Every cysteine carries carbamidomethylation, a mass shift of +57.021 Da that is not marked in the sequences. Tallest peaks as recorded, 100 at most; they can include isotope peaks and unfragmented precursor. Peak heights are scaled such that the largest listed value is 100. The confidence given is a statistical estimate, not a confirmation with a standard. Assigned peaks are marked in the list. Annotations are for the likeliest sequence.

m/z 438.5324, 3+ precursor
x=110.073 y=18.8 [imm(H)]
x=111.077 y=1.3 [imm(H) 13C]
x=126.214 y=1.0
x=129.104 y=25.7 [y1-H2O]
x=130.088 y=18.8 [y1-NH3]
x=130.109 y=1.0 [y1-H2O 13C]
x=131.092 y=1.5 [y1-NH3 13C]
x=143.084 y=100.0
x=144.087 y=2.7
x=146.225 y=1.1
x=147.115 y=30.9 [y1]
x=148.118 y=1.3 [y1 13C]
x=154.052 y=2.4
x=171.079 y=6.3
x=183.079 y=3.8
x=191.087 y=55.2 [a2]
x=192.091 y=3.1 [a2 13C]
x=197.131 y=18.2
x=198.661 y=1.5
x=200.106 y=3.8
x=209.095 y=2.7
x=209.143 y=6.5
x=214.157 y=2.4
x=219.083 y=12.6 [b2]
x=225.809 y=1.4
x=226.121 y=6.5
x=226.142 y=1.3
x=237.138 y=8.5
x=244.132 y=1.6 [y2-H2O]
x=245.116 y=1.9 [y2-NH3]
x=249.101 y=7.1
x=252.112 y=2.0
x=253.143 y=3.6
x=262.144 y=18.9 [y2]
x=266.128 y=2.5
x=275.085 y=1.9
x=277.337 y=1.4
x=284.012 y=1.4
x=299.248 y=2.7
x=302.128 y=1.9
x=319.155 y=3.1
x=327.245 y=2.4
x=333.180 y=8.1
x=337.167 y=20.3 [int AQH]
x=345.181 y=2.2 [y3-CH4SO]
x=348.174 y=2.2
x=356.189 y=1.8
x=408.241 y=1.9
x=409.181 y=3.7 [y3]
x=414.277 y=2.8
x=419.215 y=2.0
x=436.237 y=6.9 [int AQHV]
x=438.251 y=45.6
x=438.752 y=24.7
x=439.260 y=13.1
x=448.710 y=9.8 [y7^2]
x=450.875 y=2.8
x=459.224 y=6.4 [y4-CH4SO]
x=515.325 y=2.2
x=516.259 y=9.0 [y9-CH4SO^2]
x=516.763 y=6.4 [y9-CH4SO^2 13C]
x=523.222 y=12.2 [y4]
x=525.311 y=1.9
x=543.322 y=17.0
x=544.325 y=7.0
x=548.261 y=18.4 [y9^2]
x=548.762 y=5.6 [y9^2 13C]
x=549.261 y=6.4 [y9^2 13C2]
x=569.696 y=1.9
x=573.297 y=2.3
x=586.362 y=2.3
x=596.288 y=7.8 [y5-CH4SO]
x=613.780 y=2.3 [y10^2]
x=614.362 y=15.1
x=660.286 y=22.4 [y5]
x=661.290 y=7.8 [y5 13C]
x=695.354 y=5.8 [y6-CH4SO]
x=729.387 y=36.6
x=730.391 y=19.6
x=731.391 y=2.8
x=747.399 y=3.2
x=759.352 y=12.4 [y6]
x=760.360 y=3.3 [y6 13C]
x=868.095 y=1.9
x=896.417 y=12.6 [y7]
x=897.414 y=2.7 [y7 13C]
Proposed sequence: SMAQHVHNM[Oxidation]DK 0.99
Modifications: oxidation on M9 | Calculated mass: 1312.5652 Da | Matched intensity: 47% | Bonds covered: 9 of 10 | Protein's organism: Homo sapiens | Order not fixed by the main ion series: A3-Q4

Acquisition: This sample is of Homo sapiens origin. The digesting enzyme was trypsin. These are HCD spectra.